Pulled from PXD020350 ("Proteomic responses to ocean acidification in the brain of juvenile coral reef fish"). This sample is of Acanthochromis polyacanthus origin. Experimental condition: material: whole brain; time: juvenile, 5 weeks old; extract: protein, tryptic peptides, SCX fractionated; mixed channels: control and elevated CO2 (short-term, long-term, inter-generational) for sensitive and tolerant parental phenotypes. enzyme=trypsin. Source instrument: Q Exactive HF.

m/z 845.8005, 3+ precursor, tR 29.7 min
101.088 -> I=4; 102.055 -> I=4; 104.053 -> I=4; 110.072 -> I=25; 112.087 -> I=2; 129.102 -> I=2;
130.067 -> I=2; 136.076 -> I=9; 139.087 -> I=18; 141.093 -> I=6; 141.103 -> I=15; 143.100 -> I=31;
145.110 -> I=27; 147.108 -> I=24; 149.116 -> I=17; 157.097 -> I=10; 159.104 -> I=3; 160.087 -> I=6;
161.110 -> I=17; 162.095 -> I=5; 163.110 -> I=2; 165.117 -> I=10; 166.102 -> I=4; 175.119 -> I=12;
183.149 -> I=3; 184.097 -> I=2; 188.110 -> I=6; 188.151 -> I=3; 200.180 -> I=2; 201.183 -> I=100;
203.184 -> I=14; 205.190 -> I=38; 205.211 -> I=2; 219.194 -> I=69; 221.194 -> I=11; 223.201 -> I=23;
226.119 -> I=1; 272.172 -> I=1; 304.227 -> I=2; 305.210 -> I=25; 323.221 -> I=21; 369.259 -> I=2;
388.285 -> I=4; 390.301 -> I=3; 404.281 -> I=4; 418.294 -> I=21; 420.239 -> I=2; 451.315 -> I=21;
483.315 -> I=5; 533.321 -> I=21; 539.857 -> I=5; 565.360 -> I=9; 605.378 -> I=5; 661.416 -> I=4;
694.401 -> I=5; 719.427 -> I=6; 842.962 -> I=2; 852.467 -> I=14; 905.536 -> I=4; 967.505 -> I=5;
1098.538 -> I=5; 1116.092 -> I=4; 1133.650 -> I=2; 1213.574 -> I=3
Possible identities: {"[iTRAQ8plex]-IDK[iTRAQ8plex]LMLDMDGTENK[iTRAQ8plex]": "very high, 99%"}
Mods: an iTRAQ 8-plex tag on the N-terminus, an iTRAQ 8-plex tag on K3 and an iTRAQ 8-plex tag on K14 | Share of listed intensity explained: 22% | Backbone bonds with an ion: 12 of 13 | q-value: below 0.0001 | Precursor neutral mass: 2534.380 Da | Stretches of unproven order: G10-T11
Assignments: Imm-E = 102.055 | Imm-M = 104.053 | cleaved tag = 305.210 | a1 = 390.301 | b1 = 418.294 | y1 = 451.315 | b3(2+) = 483.315 | b2 = 533.321 | b4(2+) = 539.857 | y2 = 565.360 | b5(2+) = 605.378 | y3 = 694.401 | b7(2+) = 719.427 | y5 = 852.467 | y6 = 967.505 | y7 = 1098.538 | y8 = 1213.574